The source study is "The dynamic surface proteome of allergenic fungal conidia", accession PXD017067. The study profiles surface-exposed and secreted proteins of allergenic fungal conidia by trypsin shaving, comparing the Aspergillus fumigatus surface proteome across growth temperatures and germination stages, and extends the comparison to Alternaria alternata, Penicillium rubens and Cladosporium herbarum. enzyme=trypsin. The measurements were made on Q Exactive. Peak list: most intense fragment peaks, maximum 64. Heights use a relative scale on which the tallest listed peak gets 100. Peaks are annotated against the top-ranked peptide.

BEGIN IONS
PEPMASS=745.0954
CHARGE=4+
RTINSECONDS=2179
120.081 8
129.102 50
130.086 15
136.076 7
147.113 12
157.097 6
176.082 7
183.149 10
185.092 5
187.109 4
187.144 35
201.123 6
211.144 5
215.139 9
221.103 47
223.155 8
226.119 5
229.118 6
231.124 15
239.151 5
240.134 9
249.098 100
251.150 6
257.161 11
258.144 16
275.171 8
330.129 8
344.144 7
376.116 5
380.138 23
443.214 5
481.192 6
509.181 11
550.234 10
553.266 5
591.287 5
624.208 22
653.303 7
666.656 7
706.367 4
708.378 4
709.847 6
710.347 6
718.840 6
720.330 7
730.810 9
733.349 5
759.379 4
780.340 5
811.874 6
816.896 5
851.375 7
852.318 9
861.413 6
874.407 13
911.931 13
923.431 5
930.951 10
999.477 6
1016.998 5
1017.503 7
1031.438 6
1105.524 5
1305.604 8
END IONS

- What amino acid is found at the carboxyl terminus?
  Lysine, written K.

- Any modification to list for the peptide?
  Yes. Modification entry: cyclisation to pyroglutamate on the N-terminus.

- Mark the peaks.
  147.113 y1; 275.171 y2; 231.124 y4²⁺; 733.349 y7; 1105.524 y10; 553.266 y10²⁺; 1305.604 y12; 653.303 y12²⁺; 709.847 y13²⁺; 759.379 y14²⁺; 816.896 y15²⁺; 874.407 y16²⁺; 930.951 y17²⁺; 999.477 y18²⁺; 666.656 y18³⁺; 249.098 b2; 380.138 b3; 509.181 b4; 624.208 b5; 852.318 b7; 730.810 b12²⁺; 780.340 b13²⁺; 129.102 y1-H2O; 130.086 y1-NH3; 257.161 y2-H2O; 258.144 y2-NH3; 550.234 b9-H2O²⁺; 221.103 a2; 201.123 int(DL-CO); 223.155 int(HI-CO); 229.118 int(DL); 251.150 int(HI); 330.129 int(DDV); 344.144 int(DLD); 376.116 int(MED); 443.214 int(IDDV); 710.347 y13²⁺ 13C

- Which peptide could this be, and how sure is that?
  [Gln->pyro-Glu]-QHMEDLDKHIDDVIAESERSGQGEQK
Confidence: 0.99

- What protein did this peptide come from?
  ATPase inhibitor, mitochondrial (AA0117_g9339, A0A177D7J9, Alternaria alternata), residues 79 to 104.

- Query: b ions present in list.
  b2, b3, b4, b5, b7, b12 and b13.

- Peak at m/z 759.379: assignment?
  The peak at m/z 759.379 is y14²⁺: the last 14 residues (VIAESERSGQGEQK), charge 2+.

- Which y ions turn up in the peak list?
  y1, y2, y4, y7, y10, y12, y13, y14, y15, y16, y17 and y18.